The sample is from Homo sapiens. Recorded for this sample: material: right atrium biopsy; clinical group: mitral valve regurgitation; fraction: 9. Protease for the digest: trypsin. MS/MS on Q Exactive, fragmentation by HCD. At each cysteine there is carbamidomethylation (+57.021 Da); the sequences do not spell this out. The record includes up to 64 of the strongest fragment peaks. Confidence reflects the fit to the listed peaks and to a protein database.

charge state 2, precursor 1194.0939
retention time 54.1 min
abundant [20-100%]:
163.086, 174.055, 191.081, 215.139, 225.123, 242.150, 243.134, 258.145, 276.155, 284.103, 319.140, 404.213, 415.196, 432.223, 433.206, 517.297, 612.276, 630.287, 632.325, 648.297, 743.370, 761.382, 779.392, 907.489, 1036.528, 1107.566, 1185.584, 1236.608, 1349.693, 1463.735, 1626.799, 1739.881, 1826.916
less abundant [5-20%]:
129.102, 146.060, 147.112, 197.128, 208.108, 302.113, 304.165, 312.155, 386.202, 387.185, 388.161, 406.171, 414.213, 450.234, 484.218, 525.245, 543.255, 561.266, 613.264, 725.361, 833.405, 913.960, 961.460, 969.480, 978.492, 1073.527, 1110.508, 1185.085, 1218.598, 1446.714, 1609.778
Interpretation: ELW[+3.9949]QSIYNLEAEKFDLQEK (high, 90%)
Modifications: oxidation to kynurenine on W3
Matched intensity: 77%
Bond coverage: 17 of 18
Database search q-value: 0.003
From protein: Troponin T, cardiac muscle (TNNT2, P45379)
Residues: 245-263
Ion assignments: {"147.112": "y(1)", "276.155": "y(2)", "404.213": "y(3)", "517.297": "y(4)", "632.325": "y(5)", "779.392": "y(6)", "907.489": "y(7)", "1036.528": "y(8)", "1107.566": "y(9)", "1236.608": "y(10)", "1349.693": "y(11)", "1463.735": "y(12)", "1626.799": "y(13)", "1739.881": "y(14)", "1826.916": "y(15)", "913.960": "y(15)++", "243.134": "b(2)", "433.206": "b(3)", "561.266": "b(4)", "648.297": "b(5)", "761.382": "b(6)", "129.102": "y(1)-H2O", "258.145": "y(2)-H2O", "386.202": "y(3)-H2O", "387.185": "y(3)-NH3", "1218.598": "y(10)-H2O", "1446.714": "y(12)-NH3", "1609.778": "y(13)-NH3", "969.480": "y(16)-NH3++", "225.123": "b(2)-H2O", "415.196": "b(3)-H2O", "543.255": "b(4)-H2O", "630.287": "b(5)-H2O", "743.370": "b(6)-H2O", "215.139": "a(2)", "1185.085": "parent-H2O++", "1185.584": "parent-NH3++", "242.150": "internal LQ", "304.165": "internal LW[+3.9949]", "319.140": "internal W[+3.9949]Q", "388.161": "internal W[+3.9949]QS-H2O", "406.171": "internal W[+3.9949]QS", "432.223": "internal LW[+3.9949]Q"}